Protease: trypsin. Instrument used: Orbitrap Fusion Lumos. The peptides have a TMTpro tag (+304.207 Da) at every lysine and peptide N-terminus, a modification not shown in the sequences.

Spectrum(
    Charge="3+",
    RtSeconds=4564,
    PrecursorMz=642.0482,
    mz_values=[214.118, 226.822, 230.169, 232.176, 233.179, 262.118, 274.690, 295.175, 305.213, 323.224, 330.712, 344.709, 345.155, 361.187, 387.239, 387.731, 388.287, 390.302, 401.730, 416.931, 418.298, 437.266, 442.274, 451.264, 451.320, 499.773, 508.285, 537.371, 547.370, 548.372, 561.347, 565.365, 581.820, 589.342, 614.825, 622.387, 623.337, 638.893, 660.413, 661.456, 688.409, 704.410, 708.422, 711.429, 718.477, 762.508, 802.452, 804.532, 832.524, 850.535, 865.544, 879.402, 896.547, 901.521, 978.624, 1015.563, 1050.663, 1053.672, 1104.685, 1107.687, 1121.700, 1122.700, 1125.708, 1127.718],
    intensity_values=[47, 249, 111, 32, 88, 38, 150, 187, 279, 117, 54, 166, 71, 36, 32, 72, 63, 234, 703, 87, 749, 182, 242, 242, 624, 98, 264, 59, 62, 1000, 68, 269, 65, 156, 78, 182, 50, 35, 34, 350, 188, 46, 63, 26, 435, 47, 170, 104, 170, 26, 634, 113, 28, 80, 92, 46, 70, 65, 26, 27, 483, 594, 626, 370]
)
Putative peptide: HFVNVNFTLPK - 99%
Modifications: only the fixed ones | Chemical formula: C79[13C]14H144N18[15N]4O21 | Mass error: +0.0 ppm | Neutral mass: 1923.123 Da | Order not fixed by the main ion series: none
Fragment annotation:
214.12	int VN
262.12	int NF
274.69	y2++
295.18	b2++
305.21	intact tag
344.71	b3++
361.19	int FVN
401.73	b4++
442.27	b1
451.26	b5++
451.32	y1
499.77	b6-NH3++
508.29	b6++
548.37	y2
561.35	a2
581.82	b7++
589.34	b2
623.34	b8-H2O++
660.41	a3
661.46	y3
688.41	b3
762.51	y4
802.45	b4
901.52	b5
1015.56	b6